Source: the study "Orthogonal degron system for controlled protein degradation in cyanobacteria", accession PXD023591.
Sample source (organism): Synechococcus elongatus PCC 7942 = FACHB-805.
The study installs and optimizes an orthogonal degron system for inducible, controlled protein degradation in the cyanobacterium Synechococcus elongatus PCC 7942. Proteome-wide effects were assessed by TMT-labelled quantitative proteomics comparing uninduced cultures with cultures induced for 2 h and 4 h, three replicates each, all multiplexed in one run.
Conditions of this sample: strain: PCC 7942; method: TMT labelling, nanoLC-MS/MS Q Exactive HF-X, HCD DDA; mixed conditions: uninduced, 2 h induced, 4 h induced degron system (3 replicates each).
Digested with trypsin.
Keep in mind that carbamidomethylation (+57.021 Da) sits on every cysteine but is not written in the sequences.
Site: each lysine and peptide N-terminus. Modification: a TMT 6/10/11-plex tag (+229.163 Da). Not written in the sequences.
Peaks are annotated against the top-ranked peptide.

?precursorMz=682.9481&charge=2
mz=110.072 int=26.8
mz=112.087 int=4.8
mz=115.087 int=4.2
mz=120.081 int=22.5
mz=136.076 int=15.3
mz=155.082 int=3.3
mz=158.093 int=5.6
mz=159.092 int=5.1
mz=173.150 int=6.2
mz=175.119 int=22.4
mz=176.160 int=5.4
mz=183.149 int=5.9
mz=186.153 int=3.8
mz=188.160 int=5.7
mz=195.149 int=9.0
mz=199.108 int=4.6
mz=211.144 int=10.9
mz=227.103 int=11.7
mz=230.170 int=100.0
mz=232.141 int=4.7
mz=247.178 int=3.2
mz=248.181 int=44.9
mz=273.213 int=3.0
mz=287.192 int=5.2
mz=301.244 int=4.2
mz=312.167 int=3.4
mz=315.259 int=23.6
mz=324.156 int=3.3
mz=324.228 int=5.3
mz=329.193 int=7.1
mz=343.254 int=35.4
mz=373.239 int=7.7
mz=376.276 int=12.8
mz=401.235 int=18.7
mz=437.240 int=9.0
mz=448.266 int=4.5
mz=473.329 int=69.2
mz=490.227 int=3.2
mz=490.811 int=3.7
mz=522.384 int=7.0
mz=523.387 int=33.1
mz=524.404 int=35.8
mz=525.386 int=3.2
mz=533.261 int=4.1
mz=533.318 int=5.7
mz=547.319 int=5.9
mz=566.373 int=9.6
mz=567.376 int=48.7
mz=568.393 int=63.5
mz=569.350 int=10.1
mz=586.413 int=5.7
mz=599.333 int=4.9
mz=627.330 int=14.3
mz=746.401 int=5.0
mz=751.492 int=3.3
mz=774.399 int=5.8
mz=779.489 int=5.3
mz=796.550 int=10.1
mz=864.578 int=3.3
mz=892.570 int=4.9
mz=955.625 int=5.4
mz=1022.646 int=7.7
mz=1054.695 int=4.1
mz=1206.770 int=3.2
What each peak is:
- 230.170: intact tag
- 473.329: y2
- 343.254: b1
- 315.259: a1
- 376.276: y1
- 569.350: b3
- 796.550: y5
- 437.240: internal PEPL
- 1022.646: y7
- 586.413: y3
- 779.489: b5
- 324.228: internal PLI
- 892.570: b6
- 324.156: internal PEP
- 751.492: a5
- 864.578: a6
Match: LPEPLIPK, 99%
Modified residues: only the fixed ones; Molecular formula: C60[13C]8H115N11[15N]2O15; Calculated monoisotopic mass: 1363.8845 Da; Error: -2.1 ppm; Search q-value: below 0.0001; Observed mass: 1363.882 Da